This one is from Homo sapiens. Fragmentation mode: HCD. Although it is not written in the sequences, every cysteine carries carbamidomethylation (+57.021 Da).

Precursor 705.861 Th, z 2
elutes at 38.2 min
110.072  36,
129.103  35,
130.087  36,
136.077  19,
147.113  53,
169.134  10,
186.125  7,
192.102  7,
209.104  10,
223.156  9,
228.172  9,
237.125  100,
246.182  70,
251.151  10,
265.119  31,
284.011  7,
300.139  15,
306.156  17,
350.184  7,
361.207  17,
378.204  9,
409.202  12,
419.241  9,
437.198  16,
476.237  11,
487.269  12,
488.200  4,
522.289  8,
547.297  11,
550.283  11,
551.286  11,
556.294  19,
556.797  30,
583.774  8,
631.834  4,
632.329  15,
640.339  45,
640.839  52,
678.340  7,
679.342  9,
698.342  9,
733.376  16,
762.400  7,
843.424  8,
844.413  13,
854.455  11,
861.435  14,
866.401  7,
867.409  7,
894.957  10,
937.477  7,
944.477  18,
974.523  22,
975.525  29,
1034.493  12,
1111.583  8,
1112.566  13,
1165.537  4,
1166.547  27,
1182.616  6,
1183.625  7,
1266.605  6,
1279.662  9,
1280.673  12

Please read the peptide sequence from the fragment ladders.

For the precursor at m/z 705.861 in charge state 2+, the neutral mass is 1409.707 Da.

The y ions, taken from the C-terminus, build up from water plus a proton (19.018):
y1 147.113: +128.095 = K
y2 246.182: +99.069 = V
y3 361.207: +115.025 = D
y4 476.237: +115.030 = D
y? 632.329: +156.092 = perhaps R, or G + V (order unknown)
y? 733.376: +101.047 = T
y? 861.435: +128.059 = Q
y? 974.523: +113.088 = L/I
y? 1111.583: +137.060 = H
y? 1182.616: +71.033 = A
y? 1279.662: +97.046 = P
From: last y ion; to: whole peptide (MH+); difference: 131.05 = M

b series, N-terminal residue first, counted from a proton (1.007):
b? 300.139: +299.132 = an unresolved gap
b? 437.198: +137.059 = H
b? 550.283: +113.085 = L/I
b? 678.340: +128.057 = Q
b? 1165.537: +487.197 = an unresolved gap
What is left from the last b ion to MH+ less water: 227.17 = perhaps K + V (order unknown)

So far the sequence reads MPAHLQT[156.092 Da]DDVK, with masses in place of the unread parts. Each L may be isoleucine.

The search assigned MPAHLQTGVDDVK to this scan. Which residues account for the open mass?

156.092 = GV (calculated 156.090)
Total: 1409.697 Da calculated, 1409.707 Da from the precursor.

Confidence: very strong
Ion assignments: 147.113 y1 | 246.182 y2 | 361.207 y3 | 476.237 y4 | 632.329 y6 | 733.376 y7 | 861.435 y8 | 974.523 y9 | 1111.583 y10 | 556.294 y10 2+ | 1182.616 y11 | 1279.662 y12 | 640.339 y12 2+ | 300.139 b3 | 437.198 b4 | 550.283 b5 | 678.340 b6 | 1165.537 b11 | 129.103 y1-H2O | 130.087 y1-NH3 | 228.172 y2-H2O | 843.424 y8-H2O | 844.413 y8-NH3 | 409.202 a4 | 522.289 a5 | 209.104 internal-AH | 223.156 internal-HL-CO | 251.151 internal-HL | 306.156 internal-PAH | 419.241 internal-PAHL | 547.297 internal-PAHLQ | 110.072 imm H | 640.839 y12 2+ iso1 | 1183.625 y11 iso1 | 1280.673 y12 iso1